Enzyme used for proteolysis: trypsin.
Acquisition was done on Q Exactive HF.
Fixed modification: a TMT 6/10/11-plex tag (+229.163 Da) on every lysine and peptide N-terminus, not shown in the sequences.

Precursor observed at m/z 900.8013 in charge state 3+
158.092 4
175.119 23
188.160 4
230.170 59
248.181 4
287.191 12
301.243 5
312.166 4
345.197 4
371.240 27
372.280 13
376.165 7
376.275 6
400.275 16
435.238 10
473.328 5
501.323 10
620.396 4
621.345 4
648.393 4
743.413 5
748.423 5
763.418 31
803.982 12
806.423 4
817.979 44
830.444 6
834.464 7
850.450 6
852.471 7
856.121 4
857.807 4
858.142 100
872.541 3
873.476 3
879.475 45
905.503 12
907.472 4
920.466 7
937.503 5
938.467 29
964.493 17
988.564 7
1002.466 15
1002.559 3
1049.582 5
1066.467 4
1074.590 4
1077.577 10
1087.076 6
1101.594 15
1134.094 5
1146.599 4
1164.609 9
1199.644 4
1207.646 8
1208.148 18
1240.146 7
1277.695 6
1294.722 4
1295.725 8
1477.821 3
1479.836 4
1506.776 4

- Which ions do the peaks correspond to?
  - y1+, 175.119
- y3+, 435.238
- y9+, 1066.467
- b1+, 287.191
- b2+, 400.275
- b3+, 501.323
- b4+, 648.393
- b5+, 763.418
- b6+, 850.450
- b7+, 907.472
- b8+, 964.493
- b9+, 1077.577
- b10+, 1164.609
- b11+, 1277.695
- b12++, 817.979
- b16++, 1002.559
- y1-NH3+, 158.092
- y3-CH4SO+, 371.240
- y9-CH4SO+, 1002.466
- b10-H2O+, 1146.599
- a2+, 372.280
- a3+, 473.328
- a4+, 620.396
- a7+, 879.475
- a9+, 1049.582
- whole tag, 230.170

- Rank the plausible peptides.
  GITFDSGGISIKPSANM[+15.9949]DLM[+15.9949]R
Confidence in the match: 99%